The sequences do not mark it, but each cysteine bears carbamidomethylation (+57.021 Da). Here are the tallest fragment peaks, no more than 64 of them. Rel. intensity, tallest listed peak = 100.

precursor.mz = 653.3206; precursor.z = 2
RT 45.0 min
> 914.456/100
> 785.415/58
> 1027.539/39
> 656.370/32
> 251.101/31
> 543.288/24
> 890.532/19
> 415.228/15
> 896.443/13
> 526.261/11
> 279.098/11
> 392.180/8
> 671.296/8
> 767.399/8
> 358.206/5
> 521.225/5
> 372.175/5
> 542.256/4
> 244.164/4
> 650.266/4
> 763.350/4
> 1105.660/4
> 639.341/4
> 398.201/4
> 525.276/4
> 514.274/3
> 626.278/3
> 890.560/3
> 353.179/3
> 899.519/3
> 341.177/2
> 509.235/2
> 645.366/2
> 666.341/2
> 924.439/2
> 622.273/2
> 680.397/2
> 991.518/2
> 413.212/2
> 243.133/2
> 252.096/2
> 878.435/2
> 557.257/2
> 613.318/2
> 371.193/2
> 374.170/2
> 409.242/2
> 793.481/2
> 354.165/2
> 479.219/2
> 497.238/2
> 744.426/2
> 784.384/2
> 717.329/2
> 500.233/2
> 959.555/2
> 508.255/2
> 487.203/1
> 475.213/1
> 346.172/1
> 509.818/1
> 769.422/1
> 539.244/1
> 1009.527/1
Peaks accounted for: 244.164: y2 +PK, 358.206: y3 +N, 415.228: y4 +G, 543.288: y5 +Q, 656.370: y6 +L, 785.415: y7 +E, 914.456: y8 +E, 1027.539: y9 +I, 514.274: y9^2, 279.098: b2 +DY, 392.180: b3 +I, 521.225: b4 +E, 650.266: b5 +E, 763.350: b6 +L, 341.177: y3-NH3, 398.201: y4-NH3, 526.261: y5-NH3, 639.341: y6-NH3, 767.399: y7-H2O, 896.443: y8-H2O, 1009.527: y9-H2O, 374.170: b3-H2O, 251.101: a2, 622.273: a5, 243.133: internal-IE, 353.179: internal-ELQ-H2O, 354.165: internal-IEE-H2O, 371.193: internal-ELQ, 372.175: internal-IEE, 413.212: internal-LQGN, 500.233: internal-EELQ
Proposed sequence: DYIEELQGNPK (prob. 0.99)
Modifications: none | Precursor error: +1.4 ppm | Matched intensity: 82% | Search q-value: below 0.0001 | Measured neutral mass: 1304.627 Da | Residues the ladder does not order: D1-Y2, P10-K11

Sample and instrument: Digest: trypsin. Instrument of acquisition: timsTOF Pro.